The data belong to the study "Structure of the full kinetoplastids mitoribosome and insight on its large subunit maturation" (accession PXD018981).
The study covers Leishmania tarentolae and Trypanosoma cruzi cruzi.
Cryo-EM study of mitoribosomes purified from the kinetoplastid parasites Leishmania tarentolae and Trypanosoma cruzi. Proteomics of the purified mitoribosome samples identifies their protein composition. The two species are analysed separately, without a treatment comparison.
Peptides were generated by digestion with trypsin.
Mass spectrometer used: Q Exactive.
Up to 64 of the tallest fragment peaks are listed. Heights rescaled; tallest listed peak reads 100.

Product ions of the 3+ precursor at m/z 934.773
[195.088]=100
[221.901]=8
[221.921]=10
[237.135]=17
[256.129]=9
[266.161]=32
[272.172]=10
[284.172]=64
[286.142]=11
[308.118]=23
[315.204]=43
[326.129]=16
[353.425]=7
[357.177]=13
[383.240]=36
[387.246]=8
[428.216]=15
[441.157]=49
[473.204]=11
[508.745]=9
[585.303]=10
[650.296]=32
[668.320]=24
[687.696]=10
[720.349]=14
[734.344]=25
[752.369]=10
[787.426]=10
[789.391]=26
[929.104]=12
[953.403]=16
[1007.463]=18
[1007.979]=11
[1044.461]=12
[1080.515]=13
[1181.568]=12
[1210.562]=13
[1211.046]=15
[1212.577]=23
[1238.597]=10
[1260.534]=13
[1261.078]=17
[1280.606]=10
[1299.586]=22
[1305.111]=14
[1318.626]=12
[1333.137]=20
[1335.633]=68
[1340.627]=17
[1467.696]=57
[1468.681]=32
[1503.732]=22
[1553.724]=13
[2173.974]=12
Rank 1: HGMDYQGRVPASPAPGTYQGFSDVHK [high, 99%]
Modifications: none; Formula: C123H180N36O38S; Monoisotopic mass: 2801.2980 Da; Share of listed intensity explained: 70%; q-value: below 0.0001; Precursor neutral mass: 2801.297 Da; Residues the ladder does not order: Y5-R8, P10-A11, P13-A14, Y18-Q19, G20-F21, S22-D23, H25-K26
Labelled peaks: b2 at 195.088 | y12 at 1335.633 | y2 at 284.172 | b14 at 1467.696 | b4 at 441.157 | y3 at 383.240 | b12(2+) at 650.296 | y2-18 at 266.161 | y7 at 789.391 | b14(2+) at 734.344 | y12(2+) at 668.320 | b11 at 1212.577 | b3-18 at 308.118 | y14 at 1503.732 | b12 at 1299.586 | y25(2+) at 1333.137 | b19(2+) at 1007.463 | int VH at 237.135 | b3 at 326.129 | y9 at 1080.515 | b23(2+) at 1210.562 | b9 at 1044.461 | y12-17 at 1318.626 | y10 at 1181.568 | prec-17(3+) at 929.104 | b8(2+) at 473.204 | y5 at 585.303 | y14(2+) at 752.369 | y11 at 1238.597 | int PAS at 256.129